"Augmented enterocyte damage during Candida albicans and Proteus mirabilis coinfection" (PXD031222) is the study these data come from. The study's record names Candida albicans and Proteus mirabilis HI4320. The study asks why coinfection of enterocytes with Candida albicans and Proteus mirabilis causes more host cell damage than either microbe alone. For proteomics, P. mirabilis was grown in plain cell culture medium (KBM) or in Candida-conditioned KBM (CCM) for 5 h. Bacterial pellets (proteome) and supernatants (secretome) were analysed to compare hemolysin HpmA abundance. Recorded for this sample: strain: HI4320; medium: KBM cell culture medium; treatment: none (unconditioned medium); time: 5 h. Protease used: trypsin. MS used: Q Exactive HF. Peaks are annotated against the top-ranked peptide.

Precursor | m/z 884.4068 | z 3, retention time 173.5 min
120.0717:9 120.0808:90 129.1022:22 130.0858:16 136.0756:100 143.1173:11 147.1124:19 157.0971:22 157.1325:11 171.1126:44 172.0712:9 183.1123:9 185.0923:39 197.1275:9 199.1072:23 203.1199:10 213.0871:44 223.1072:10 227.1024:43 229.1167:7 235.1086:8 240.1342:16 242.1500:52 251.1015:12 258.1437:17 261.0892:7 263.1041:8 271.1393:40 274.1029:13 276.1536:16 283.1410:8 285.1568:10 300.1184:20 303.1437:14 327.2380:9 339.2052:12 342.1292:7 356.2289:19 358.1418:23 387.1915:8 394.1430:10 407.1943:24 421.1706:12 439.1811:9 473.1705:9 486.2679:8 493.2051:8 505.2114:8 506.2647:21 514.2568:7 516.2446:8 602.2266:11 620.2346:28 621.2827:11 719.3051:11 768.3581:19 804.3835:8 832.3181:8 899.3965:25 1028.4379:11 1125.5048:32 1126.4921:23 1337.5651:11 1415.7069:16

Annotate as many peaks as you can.
| m/z | ion |
|---|---|
| 120.0808 | imm. F |
| 129.1022 | a2+ |
| 130.0858 | y1-NH3+ |
| 136.0756 | imm. Y |
| 147.1124 | y1+ |
| 157.0971 | b2+ |
| 172.0712 | int. GN |
| 185.0923 | int. SP |
| 199.1072 | int. PE-CO |
| 213.0871 | int. PD |
| 223.1072 | int. YS-CO |
| 227.1024 | int. PE |
| 229.1167 | int. DL |
| 235.1086 | int. FS |
| 251.1015 | int. YS |
| 258.1437 | y2-H2O+ |
| 261.0892 | int. EM |
| 263.1041 | int. FD |
| 271.1393 | b3+ |
| 274.1029 | int. SAD |
| 276.1536 | y2+ |
| 285.1568 | int. GNI |
| 300.1184 | int. SPD |
| 342.1292 | int. DPE |
| 358.1418 | int. PEM |
| 394.1430 | int. MFD |
| 407.1943 | y3+ |
| 421.1706 | int. FSAD |
| 439.1811 | int. PDPE |
| 473.1705 | int. DPEM |
| 505.2114 | int. PEMF |
| 506.2647 | y4+ |
| 514.2568 | b5-NH3+ |
| 620.2346 | int. PEMFD |
| 621.2827 | y5+ |
| 719.3051 | int. PEMFDV |
| 768.3581 | y6+ |
| 804.3835 | b8+ |
| 899.3965 | y7+ |
| 1028.4379 | y8+ |
| 1125.5048 | y9+ |
| 1337.5651 | y11+ |

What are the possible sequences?
VGNIFSADLFYSPDPEMFDVMEK
Reliability: 99%

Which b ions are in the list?
b2, b3 and b8.

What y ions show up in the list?
y1, y2, y3, y4, y5, y6, y7, y8, y9 and y11.

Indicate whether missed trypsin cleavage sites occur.
None.